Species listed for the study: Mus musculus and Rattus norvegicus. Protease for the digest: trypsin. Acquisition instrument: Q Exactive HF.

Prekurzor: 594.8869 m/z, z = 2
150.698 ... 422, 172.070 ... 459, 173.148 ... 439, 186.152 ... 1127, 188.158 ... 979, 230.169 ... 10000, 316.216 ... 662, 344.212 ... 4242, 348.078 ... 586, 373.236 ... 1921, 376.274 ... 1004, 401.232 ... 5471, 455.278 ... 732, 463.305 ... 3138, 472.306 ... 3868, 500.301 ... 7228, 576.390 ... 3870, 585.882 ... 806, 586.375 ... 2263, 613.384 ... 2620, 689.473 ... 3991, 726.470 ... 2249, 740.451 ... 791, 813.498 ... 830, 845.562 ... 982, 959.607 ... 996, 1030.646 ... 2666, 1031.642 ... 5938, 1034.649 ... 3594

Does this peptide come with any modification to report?
Yes, it bears a TMT 6/10/11-plex tag on the N-terminus and a TMT 6/10/11-plex tag on K7.

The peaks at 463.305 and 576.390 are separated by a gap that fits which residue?
Observed 113.085, residue mass 113.084, matched to leucine or isoleucine (L/I).

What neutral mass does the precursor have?
First m/z − 1.00728, then × 2: 1187.759 Da.

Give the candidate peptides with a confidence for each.
1) [TMT6plex]-NGVILSK[TMT6plex] | 99%

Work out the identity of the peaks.
376.27 y1; 463.31 y2; 576.39 y3; 689.47 y4; 845.56 y6; 344.21 b1; 401.23 b2; 500.30 b3; 613.38 b4; 726.47 b5; 813.50 b6; 316.22 a1; 373.24 a2; 472.31 a3; 585.88 p-H2O(2+); 586.38 p-NH3(2+); 230.17 intact tag

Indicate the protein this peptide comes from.
Transgelin (Tagln, P37804, Mus musculus), residues 58 to 64; the same sequence is also encoded elsewhere (other genes: 2).

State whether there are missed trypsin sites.
None were missed.

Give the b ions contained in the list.
b1, b2, b3, b4, b5 and b6.

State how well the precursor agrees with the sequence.
Calculated m/z 594.8895 implies an error of -4.3 ppm.